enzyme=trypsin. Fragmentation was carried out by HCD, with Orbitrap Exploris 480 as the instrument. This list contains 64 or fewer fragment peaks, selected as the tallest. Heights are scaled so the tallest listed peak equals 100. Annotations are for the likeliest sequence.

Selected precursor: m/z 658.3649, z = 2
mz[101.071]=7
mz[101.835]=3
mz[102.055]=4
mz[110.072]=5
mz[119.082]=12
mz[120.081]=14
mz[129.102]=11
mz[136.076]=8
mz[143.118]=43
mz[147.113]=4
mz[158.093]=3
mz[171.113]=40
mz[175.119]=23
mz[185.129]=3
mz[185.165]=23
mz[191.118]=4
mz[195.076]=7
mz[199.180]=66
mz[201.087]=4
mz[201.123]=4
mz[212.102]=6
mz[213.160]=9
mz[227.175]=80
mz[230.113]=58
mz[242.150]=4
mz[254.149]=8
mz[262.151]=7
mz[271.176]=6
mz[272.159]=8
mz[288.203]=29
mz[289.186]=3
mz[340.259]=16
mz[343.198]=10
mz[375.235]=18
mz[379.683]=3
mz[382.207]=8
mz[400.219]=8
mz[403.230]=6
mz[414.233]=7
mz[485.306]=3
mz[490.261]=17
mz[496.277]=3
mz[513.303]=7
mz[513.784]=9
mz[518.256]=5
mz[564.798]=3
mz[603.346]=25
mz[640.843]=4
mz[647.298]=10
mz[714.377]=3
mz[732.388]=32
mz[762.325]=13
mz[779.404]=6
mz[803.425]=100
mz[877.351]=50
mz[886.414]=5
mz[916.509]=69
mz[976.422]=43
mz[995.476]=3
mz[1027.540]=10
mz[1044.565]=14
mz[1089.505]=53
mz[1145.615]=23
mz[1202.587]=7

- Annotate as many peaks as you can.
  imm Q at 101.071, imm E at 102.055, a2 at 143.118, y1-NH3 at 158.093, b2 at 171.113, y1 at 175.119, internal-LA at 185.129, internal-AE at 201.087, internal-VT at 201.123, internal-TQ-H2O at 212.102, internal-TQ at 230.113, internal-QL at 242.150, b3-H2O at 254.149, y2 at 262.151, b3 at 272.159, internal-TQL at 343.198, y3 at 375.235, b4-H2O at 382.207, b4 at 400.219, internal-TQLA at 414.233, a5 at 485.306, y4 at 490.261, b5-NH3 at 496.277, b5 at 513.303, y9-H2O²⁺ at 513.784, y10-NH3²⁺ at 564.798, y5 at 603.346, y6-H2O at 714.377, y6 at 732.388, y7 at 803.425, y8 at 916.509, y9-NH3 at 1027.540, y9 at 1044.565, y10 at 1145.615

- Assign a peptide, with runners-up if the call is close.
  AVTQLAEIDLSR
Posterior probability: 99%
Alternative assignments: none
Likely interfering peptide: ILLVDDEDDLR/2 at m/z 658.34, with b2 at 227.175, y2 at 288.203, b3 at 340.259, y3 at 403.230, y4 at 518.256, y5 at 647.298, y6 at 762.325, y7 at 877.351, y8 at 976.422, y9 at 1089.505, y10 at 1202.587